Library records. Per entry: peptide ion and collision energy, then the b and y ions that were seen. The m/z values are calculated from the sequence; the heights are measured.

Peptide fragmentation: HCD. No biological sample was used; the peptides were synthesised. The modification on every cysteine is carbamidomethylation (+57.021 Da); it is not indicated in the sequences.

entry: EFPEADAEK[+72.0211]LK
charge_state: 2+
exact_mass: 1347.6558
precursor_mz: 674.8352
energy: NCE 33
mz_values: [147.113, 260.197, 277.118, 460.313, 536.780, 545.240, 660.393, 775.420, 846.457, 975.499, 1072.552]
intensity_values: [49, 19, 11, 18, 100, 61, 19, 33, 87, 64, 51]
ann: ["y1+", "y2+", "b2+", "y3+", "y9++", "b9++", "y5+", "y6+", "y7+", "y8+", "y9+"]

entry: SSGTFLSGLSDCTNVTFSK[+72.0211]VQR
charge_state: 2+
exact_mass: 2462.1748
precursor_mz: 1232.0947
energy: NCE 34
mz_values: [175.071, 175.119, 303.178, 333.140, 402.246, 480.209, 602.362, 689.394, 836.462, 937.510, 1036.579, 1150.621, 1251.669, 1783.864]
intensity_values: [13, 73, 31, 20, 20, 19, 19, 59, 43, 100, 21, 39, 35, 20]
ann: ["b2+", "y1+", "y2+", "b4+", "y3+", "b5+", "y4+", "y5+", "y6+", "y7+", "y8+", "y9+", "y10+", "y15+"]

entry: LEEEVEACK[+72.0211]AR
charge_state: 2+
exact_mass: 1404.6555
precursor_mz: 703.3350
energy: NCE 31
mz_values: [175.119, 243.134, 246.156, 372.177, 446.272, 501.219, 517.750, 616.279, 646.793, 800.367, 960.398]
intensity_values: [100, 37, 3, 16, 5, 3, 1, 1, 3, 4, 1]
ann: ["y1+", "b2+", "y2+", "b3+", "y3+", "b4+", "y8++", "b10++", "y10++", "b7+", "b8+"]

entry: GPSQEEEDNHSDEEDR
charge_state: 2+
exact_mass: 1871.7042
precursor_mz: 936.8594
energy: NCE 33
mz_values: [155.081, 175.119, 242.114, 1123.429]
intensity_values: [14, 100, 35, 39]
ann: ["b2+", "y1+", "b3+", "b10+"]

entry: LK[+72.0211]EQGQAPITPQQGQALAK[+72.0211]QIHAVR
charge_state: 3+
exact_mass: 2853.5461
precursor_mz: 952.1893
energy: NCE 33
mz_values: [175.119, 274.187, 298.187, 314.207, 345.224, 414.217, 443.250, 462.275, 482.283, 497.793, 589.854, 595.367, 628.330, 653.883, 682.394, 723.426, 746.423, 756.389, 810.452, 827.426, 858.979, 923.542, 966.045, 994.579, 1014.571, 1037.563, 1050.090, 1107.663, 1138.610, 1142.630, 1178.700, 1206.659, 1235.663, 1271.180, 1306.759, 1363.781, 1491.839, 1619.898, 1716.950, 1817.998]
intensity_values: [28, 14, 2, 77, 28, 1, 38, 4, 64, 4, 4, 17, 7, 1, 22, 26, 6, 12, 3, 27, 100, 35, 2, 55, 64, 4, 21, 37, 6, 6, 41, 2, 3, 3, 14, 49, 24, 5, 48, 7]
ann: ["y1+", "y2+", "y5++", "b2+", "y3+", "b7++", "b3+", "y7++", "y4+", "y8++", "y10++", "y5+", "b5+", "y11++", "y12++", "y6+", "y13++", "b6+", "y14++", "b7+", "y15++", "y7+", "y17++", "y8+", "y18++", "b9+", "y19++", "y9+", "b10+", "y21++", "y10+", "y22++", "b11+", "y23++", "y11+", "y12+", "y13+", "y14+", "y15+", "y16+"]

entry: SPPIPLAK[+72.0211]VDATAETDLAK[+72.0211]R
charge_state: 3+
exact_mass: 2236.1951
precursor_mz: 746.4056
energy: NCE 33
mz_values: [175.119, 185.092, 282.145, 375.235, 395.229, 438.763, 446.272, 559.356, 605.366, 674.383, 676.403, 775.431, 876.519, 904.473, 975.511, 1076.558, 1090.614, 1147.595, 1161.651, 1262.622, 1361.691]
intensity_values: [39, 38, 53, 25, 66, 14, 39, 63, 7, 51, 30, 94, 31, 100, 72, 40, 22, 20, 7, 35, 13]
ann: ["y1+", "b2+", "b3+", "y2+", "b4+", "b8++", "y3+", "y4+", "b6+", "y5+", "b7+", "y6+", "b8+", "y7+", "y8+", "y9+", "b10+", "y10+", "b11+", "y11+", "y12+"]

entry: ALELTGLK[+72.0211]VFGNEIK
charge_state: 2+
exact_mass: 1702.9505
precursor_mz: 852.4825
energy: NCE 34
mz_values: [147.113, 185.128, 260.197, 314.171, 427.255, 503.282, 560.304, 585.324, 707.372, 806.441, 1006.557, 1119.641, 1176.662, 1277.710, 1390.794]
intensity_values: [57, 100, 16, 71, 8, 13, 43, 18, 59, 52, 46, 22, 72, 60, 17]
ann: ["y1+", "b2+", "y2+", "b3+", "b4+", "y4+", "y5+", "b6+", "y6+", "y7+", "y8+", "y9+", "y10+", "y11+", "y12+"]

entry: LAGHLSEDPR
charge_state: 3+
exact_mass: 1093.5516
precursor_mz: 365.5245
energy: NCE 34
mz_values: [175.119, 185.128, 272.172, 290.166, 379.209, 516.241, 603.273, 716.357]
intensity_values: [27, 1, 100, 1, 6, 1, 3, 3]
ann: ["y1+", "b2+", "y2+", "b6++", "b4+", "y4+", "y5+", "y6+"]